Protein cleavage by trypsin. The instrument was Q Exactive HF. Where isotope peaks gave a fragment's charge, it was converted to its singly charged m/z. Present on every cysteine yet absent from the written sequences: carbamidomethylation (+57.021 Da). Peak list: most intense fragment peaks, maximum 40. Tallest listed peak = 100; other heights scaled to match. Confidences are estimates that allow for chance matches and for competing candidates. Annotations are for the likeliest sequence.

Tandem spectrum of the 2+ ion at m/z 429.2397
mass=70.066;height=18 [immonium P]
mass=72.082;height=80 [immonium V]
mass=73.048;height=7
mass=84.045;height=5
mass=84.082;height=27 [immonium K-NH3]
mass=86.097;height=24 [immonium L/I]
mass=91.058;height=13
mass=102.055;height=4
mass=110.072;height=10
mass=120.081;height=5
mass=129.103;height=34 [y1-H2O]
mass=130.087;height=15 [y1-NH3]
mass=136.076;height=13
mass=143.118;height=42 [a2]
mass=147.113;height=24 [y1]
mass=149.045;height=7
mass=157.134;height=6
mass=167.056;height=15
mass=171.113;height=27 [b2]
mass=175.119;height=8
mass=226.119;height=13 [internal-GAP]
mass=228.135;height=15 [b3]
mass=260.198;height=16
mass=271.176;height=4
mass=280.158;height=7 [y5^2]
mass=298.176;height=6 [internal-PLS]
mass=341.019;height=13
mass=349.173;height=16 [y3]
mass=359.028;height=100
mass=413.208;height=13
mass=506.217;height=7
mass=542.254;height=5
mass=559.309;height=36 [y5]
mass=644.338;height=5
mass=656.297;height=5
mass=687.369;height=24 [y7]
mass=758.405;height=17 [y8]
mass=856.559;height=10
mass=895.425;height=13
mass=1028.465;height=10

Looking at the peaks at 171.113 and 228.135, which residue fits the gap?
A difference of 57.022 is observed; it matches glycine (G), residue mass 57.021.

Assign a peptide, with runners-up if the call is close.
VAGAPLSDK (99%)

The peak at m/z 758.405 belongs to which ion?
The signal at m/z 758.405 corresponds to y8, namely the last 8 residues (AGAPLSDK), charge 1+.

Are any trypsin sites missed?
The peptide contains none.